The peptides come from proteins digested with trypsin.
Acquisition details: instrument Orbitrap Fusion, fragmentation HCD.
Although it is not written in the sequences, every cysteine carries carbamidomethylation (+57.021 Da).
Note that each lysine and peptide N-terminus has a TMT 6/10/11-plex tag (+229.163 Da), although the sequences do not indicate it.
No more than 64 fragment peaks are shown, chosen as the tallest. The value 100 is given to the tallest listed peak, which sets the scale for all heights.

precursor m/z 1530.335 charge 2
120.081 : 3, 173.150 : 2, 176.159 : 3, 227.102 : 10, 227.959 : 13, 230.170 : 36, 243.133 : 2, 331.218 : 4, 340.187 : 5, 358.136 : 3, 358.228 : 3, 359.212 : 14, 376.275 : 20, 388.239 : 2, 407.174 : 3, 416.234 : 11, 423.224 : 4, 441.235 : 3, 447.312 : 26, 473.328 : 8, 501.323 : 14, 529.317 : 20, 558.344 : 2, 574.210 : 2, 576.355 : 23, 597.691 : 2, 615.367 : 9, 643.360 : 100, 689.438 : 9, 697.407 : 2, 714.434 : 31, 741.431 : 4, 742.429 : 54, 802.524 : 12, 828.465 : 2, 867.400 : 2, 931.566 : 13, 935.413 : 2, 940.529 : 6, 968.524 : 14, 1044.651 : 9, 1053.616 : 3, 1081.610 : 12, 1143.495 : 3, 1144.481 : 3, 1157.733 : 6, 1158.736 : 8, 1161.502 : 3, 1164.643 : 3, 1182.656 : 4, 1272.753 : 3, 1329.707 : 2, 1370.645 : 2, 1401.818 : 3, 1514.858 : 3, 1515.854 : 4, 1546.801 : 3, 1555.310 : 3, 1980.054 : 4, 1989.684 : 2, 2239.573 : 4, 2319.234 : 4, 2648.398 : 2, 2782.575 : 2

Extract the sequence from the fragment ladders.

In neutral form, the 2+ precursor at m/z 1530.335 has a mass of 3058.655 Da.

y ions in order from the C-terminus, measured from water plus a proton (19.018):
y1 376.275: +357.257 = K(+229.16)
y2 447.312: +71.037 = A
y3 576.355: +129.043 = E
y4 689.438: +113.083 = L/I
y5 802.524: +113.086 = L/I
y6 931.566: +129.042 = E
y7 1044.651: +113.085 = L/I
y8 1157.733: +113.082 = L/I
y9 1272.753: +115.020 = D
y11 1514.858: +242.105 = possibly N + Q
What is left from the last y ion to MH+: 1544.80 = a gap (residues unknown)

b series (read from the N-terminus; start 1.007, a proton):
b1 359.212: +358.205 = E with the terminal +229.16
b2 416.234: +57.022 = G
b3 529.317: +113.083 = L/I
b4 643.360: +114.043 = N
b5 742.429: +99.069 = V
b7 968.524: +226.095 = possibly E + P
b8 1081.610: +113.086 = L/I
b9 1182.656: +101.046 = T

b 1182.656 plus y 1514.858 differs from the neutral mass plus two protons by 363.16 = a gap (residues unknown)

Putting the steps together: EGLNV<gap 226.095>LT<gap 363.16><gap 242.105>DLLELLEAK. This is not a full sequence. L = Leu or Ile.

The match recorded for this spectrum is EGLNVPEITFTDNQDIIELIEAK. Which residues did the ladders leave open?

PE weighs 226.095, for the gap of 226.095.
FTD weighs 363.143, for the gap of 363.16.
NQ weighs 242.102, for the gap of 242.105.
The whole peptide comes to 3058.648 Da, against 3058.655 measured.

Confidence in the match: almost certain, 99%
Peak identities: 376.275 y1; 447.312 y2; 576.355 y3; 689.438 y4; 802.524 y5; 931.566 y6; 1044.651 y7; 1157.733 y8; 1272.753 y9; 1514.858 y11; 359.212 b1; 416.234 b2; 529.317 b3; 643.360 b4; 742.429 b5; 968.524 b7; 1081.610 b8; 1182.656 b9; 558.344 y3-H2O; 1164.643 b9-H2O; 331.218 a1; 388.239 a2; 501.323 a3; 615.367 a4; 714.434 a5; 940.529 a7; 1053.616 a8; 227.102 PE internal; 243.133 EI internal; 340.187 PEI internal; 358.136 DNQ internal; 441.235 PEIT internal; 120.081 Imm-F; 230.170 tag ion; 1158.736 y8 isotope; 1515.854 y11 isotope